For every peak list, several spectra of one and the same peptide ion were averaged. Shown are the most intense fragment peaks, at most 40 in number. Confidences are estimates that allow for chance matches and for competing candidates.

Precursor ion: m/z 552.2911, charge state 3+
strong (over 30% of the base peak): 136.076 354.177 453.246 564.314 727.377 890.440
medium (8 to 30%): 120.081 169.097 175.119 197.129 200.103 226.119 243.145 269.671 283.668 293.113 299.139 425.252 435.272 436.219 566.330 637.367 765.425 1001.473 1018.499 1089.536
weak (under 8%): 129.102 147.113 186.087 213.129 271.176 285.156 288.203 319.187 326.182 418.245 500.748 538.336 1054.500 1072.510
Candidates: {"PAGQVIAQYYEFLR": 0.99}
Mods: none; Molecular formula: C78H115N19O21; Residues the ladder does not order: P1-A2
Fragment ions:
y1+	175.119
y2+	288.203
y3+	435.272
y4+	564.314
y5+	727.377
y6+	890.440
y7+	1018.499
y8+	1089.536
b2+	169.097
b3+	226.119
b4+	354.177
b5+	453.246
b6+	566.330
b7+	637.367
b8+	765.425
y2-NH3+	271.176
y3-NH3+	418.245
y7-NH3+	1001.473
y7-H2O++	500.748
y8-NH3+	1072.510
b5-NH3+	436.219
a4+	326.182
a5+	425.252
a6+	538.336
internal GQ	186.087
internal AQ	200.103
internal GQV	285.156
internal YE	293.113
immonium F	120.081
immonium Y	136.076

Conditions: Sample source (organism): Escherichia coli. The experiment used HCD for fragmentation.